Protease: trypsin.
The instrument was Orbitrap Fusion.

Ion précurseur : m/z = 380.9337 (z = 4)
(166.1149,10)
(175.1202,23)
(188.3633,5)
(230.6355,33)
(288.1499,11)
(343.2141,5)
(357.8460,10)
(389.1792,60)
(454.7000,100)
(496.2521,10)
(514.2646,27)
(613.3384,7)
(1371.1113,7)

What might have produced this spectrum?
KAAEGGVMSDDERR
Match confidence: 0.99
Alternatives: none

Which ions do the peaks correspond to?
y1+	175.12
y2++	166.11
y3++	230.64
y4++	288.15
y6++	389.18
y7++	454.70
b6+	514.26
b7+	613.34
b6-H2O+	496.25